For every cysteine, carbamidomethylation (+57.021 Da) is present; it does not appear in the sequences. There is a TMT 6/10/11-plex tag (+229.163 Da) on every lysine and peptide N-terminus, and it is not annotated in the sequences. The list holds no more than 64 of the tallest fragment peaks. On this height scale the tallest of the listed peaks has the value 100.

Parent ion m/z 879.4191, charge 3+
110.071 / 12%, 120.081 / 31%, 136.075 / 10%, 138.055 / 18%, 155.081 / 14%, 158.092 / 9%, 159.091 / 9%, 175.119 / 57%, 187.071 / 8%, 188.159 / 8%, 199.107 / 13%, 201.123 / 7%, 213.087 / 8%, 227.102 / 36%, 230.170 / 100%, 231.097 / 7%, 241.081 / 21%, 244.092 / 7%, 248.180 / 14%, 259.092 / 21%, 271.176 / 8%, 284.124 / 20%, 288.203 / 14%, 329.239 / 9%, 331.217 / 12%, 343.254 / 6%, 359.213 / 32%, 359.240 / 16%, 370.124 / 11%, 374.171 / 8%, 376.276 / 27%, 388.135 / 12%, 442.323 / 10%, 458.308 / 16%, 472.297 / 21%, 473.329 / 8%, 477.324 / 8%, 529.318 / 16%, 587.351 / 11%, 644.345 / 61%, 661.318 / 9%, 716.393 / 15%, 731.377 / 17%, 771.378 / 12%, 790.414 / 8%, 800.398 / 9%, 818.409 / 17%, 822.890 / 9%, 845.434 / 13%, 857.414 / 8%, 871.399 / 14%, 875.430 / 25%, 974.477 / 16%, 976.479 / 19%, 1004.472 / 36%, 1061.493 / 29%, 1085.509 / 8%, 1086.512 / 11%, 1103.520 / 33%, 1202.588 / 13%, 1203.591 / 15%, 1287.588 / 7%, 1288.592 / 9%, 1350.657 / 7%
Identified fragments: 120.081 = imm F, 155.081 = internal GP, 158.092 = y1-NH3, 175.119 = y1, 187.071 = internal GE, 199.107 = internal PE-CO, 227.102 = internal PE, 230.170 = whole tag, 231.097 = internal EE-CO, 241.081 = internal EE-H2O, 244.092 = internal GEG, 259.092 = internal EE, 271.176 = y2-NH3, 284.124 = internal EGP, 288.203 = y2, 331.217 = a1, 359.213 = b1, 359.240 = y3, 370.124 = internal EEE-H2O, 374.171 = internal PEF, 388.135 = internal EEE, 458.308 = y4, 472.297 = b2, 529.318 = b3, 587.351 = y5, 644.345 = b4, 716.393 = y6, 731.377 = b5, 790.414 = a6, 800.398 = b6-H2O, 818.409 = b6, 845.434 = y7, 857.414 = b7-H2O, 875.430 = b7, 974.477 = y8, 976.479 = a8, 1004.472 = b8, 1061.493 = b9, 1085.509 = y9-H2O, 1086.512 = y9-H2O isotope, 1103.520 = y9, 1202.588 = y10, 1203.591 = y10 isotope, 1287.588 = b11, 1288.592 = b11 isotope
Best hit: ELGDSSGEGPEFVEEEEEVALR
Probability correct: 99%
Formula: C109[13C]4H175N26[15N]O45
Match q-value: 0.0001
Residues the ladder does not order: P10-E11

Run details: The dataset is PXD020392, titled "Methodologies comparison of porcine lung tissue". Sample origin: Sus scrofa domesticus. enzyme=trypsin. Recorded with HCD fragmentation (instrument: Orbitrap Fusion Lumos).